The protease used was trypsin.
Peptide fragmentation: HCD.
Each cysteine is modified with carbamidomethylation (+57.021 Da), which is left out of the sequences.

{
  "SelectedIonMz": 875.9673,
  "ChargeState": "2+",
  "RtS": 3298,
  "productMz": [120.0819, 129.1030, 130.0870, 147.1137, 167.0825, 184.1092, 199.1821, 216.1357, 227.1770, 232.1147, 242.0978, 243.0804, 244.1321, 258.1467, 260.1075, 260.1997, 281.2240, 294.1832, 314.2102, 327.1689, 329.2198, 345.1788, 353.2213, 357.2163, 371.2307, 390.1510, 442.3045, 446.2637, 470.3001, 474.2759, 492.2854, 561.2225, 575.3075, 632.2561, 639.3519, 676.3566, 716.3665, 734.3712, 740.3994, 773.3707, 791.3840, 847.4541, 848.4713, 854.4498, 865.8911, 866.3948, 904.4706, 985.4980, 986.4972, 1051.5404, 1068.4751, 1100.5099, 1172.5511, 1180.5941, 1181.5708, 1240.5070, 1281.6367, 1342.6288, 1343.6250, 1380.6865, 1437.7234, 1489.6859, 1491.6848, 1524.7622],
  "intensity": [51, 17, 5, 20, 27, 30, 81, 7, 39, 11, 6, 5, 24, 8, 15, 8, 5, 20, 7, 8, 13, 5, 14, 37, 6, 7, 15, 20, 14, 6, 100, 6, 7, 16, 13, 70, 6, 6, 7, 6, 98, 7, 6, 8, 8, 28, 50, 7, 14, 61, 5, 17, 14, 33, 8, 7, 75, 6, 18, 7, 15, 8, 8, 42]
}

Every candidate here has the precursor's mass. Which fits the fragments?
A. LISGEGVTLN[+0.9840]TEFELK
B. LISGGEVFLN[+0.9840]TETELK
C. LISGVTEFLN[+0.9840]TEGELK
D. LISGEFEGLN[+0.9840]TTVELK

LISGVTEFLN[+0.9840]TEGELK, listed as C. Matched fragment ions of the b and y series: 8 for A, 8 for B, 18 for C and 8 for D.

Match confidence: 99%
Ions assigned:
  120.08 immonium F
  129.10 y1-H2O
  130.09 y1-NH3
  147.11 y1
  199.18 a2
  227.18 b2
  244.13 internal SGV
  258.15 internal ISG
  260.20 y2
  314.21 b3
  345.18 internal SGVT
  353.22 b4-H2O
  357.22 internal ISGV
  371.23 b4
  442.30 a5
  446.26 y4
  470.30 b5
  575.31 y5
  676.36 y6
  773.37 y7-H2O
  791.38 y7
  847.45 b8
  904.47 y8
  1051.54 y9
  1180.59 y10
  1281.64 y11
  1380.69 y12
  1437.72 y13
  1524.76 y14